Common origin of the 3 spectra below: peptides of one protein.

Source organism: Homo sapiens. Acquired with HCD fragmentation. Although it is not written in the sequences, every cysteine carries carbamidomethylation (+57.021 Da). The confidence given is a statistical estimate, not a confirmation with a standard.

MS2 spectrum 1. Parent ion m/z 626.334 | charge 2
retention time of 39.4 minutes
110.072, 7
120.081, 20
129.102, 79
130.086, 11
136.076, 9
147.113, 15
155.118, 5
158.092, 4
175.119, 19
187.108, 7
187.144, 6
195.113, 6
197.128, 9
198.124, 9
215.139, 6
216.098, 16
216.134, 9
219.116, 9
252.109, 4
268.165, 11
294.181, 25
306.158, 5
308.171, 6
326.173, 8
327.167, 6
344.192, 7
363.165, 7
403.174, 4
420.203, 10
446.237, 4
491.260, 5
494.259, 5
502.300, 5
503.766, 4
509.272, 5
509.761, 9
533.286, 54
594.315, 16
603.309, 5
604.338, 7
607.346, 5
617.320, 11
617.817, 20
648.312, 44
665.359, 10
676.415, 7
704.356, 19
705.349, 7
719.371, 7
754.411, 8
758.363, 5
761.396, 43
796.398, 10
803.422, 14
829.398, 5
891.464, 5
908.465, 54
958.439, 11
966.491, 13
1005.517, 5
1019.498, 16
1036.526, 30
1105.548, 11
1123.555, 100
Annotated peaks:
  175.119 y(1)
  306.158 y(2)
  420.203 y(3)
  533.286 y(4)
  648.312 y(5)
  761.396 y(6)
  908.465 y(7)
  1036.526 y(8)
  1123.555 y(9)
  216.134 b(2)
  344.192 b(3)
  491.260 b(4)
  719.371 b(6)
  158.092 y(1)-NH3
  403.174 y(3)-NH3
  1019.498 y(8)-NH3
  509.761 y(8)-H2O++
  1105.548 y(9)-H2O
  198.124 b(2)-H2O
  327.167 b(3)-NH3
  617.320 precursor-H2O++
  617.817 precursor-NH3++
  216.098 int(SQ)
  363.165 int(SQF)
  120.081 imm. F
Peptide call: KSQFLDLNMR
Certainty: probable, 90%
Other possibilities: none found

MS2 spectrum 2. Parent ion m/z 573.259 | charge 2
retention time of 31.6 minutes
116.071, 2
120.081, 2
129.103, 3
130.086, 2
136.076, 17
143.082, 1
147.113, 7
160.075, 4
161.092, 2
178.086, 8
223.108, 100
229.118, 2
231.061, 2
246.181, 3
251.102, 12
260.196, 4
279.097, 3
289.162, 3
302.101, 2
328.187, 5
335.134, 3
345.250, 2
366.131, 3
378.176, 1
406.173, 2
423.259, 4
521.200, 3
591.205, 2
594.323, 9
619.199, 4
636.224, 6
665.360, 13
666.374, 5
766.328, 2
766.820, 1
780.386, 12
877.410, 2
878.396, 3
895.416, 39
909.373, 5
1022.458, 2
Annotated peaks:
  147.113 y(1)
  260.196 y(2)
  423.259 y(3)
  594.323 y(5)
  665.360 y(6)
  780.386 y(7)
  895.416 y(8)
  251.102 b(2)
  366.131 b(3)
  129.103 y(1)-H2O
  130.086 y(1)-NH3
  877.410 y(8)-H2O
  591.205 b(6)-H2O
  223.108 a(2)
  231.061 int(DD)
  279.097 int(YD)
  302.101 int(DDA)
  335.134 int(GNY)
  406.173 int(AGNY)
  136.076 imm. Y
Peptide call: SYDDAGNYIK
Certainty: secure, 99%
Other possibilities: none found

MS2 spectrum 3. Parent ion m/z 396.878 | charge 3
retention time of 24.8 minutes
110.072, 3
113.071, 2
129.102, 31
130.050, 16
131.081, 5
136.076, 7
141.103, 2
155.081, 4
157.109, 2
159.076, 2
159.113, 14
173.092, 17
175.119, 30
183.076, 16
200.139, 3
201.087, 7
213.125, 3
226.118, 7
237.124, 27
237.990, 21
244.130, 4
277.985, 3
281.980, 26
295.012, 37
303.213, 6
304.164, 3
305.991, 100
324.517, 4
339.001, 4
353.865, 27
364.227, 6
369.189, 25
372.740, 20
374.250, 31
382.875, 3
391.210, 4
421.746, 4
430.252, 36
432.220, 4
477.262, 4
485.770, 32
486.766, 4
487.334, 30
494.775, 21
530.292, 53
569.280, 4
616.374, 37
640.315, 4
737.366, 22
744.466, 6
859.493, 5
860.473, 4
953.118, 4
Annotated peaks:
  175.119 y(1)
  303.213 y(2)
  374.250 y(3)
  487.334 y(4)
  616.374 y(5)
  744.466 y(6)
  372.740 y(6)++
  859.493 y(7)
  430.252 y(7)++
  494.775 y(8)++
  530.292 y(9)++
  353.865 y(9)+++
  130.050 b(1)
  201.087 b(2)
  157.109 y(1)-H2O
  364.227 y(6)-NH3++
  485.770 y(8)-H2O++
  183.076 b(2)-H2O
  173.092 a(2)
  200.139 int(AK)
  244.130 int(DK)
Peptide call: (+42.01)-SAEDKELAKR
Certainty: secure, 99%
Other possibilities: none found

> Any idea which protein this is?
Guanine nucleotide-binding protein G(t) subunit alpha-2 (GNAT2, P19087).

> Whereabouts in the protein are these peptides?
SAEDKELAKR (6-15), SYDDAGNYIK (295-304), KSQFLDLNMR (304-313).

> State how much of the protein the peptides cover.
29 out of 354 residues (8%).